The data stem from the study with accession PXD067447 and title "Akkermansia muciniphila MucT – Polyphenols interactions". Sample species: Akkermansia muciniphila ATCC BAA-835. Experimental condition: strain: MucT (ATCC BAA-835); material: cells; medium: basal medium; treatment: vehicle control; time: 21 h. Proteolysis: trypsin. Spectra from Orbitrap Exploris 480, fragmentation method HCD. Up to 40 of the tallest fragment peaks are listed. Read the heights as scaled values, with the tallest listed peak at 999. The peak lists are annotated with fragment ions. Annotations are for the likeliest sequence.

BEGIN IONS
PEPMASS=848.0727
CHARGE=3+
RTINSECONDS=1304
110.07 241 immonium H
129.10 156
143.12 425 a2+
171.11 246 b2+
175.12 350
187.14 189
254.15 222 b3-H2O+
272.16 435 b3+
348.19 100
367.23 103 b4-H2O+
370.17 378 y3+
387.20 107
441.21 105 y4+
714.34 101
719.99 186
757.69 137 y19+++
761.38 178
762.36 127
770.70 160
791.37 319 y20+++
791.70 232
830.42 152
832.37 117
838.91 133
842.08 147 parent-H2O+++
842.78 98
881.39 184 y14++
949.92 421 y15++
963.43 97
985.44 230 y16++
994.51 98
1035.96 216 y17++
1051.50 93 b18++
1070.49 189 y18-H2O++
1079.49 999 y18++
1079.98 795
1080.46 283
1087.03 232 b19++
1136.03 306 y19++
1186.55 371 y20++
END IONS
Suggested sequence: GITISTAHVEYETENRHYAHVD - high
PTMs: none
Chemical formula: C110H164N32O38
Mass error: +3.1 ppm
Source protein: Elongation factor Tu (tuf, B2UQY9)
Organism: Akkermansia muciniphila
Observed mass: 2541.196 Da